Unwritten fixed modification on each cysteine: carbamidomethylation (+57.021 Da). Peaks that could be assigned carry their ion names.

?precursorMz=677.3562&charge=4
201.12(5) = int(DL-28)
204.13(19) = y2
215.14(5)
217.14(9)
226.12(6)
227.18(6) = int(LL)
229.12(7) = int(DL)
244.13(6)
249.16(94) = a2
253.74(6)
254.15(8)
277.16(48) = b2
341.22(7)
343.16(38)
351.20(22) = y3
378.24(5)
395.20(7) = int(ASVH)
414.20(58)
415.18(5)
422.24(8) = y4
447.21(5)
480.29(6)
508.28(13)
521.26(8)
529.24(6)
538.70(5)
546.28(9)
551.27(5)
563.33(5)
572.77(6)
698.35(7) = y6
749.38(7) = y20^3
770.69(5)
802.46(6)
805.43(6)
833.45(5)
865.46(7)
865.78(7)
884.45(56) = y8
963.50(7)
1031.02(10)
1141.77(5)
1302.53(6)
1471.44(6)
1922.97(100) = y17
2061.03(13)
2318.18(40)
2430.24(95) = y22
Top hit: IYIASVHPDLLEDDIKSVFEAFGK (probable, 90%)
Chemical formula: C126H192N28O38 | Calculated monoisotopic mass: 2705.3952 Da | Mass error: +0.2 ppm | Bond coverage: 8 of 23 | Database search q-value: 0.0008 | Source protein: RRM domain-containing protein (NEMVEDRAFT_v1g89765, A7RQK4) | Location: 163-186 | Precursor neutral mass: 2705.396 Da | Order not shown by the fragments: I1-Y2, I3-A4, S5-H7, P8-K16, S17-V18, F19-E20, G23-K24

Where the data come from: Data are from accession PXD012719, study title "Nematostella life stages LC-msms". Sample organism: Nematostella vectensis. Enzymatic digestion was performed using trypsin. Spectra from Q Exactive. Charge deconvolution was applied to those fragments whose charge was readable.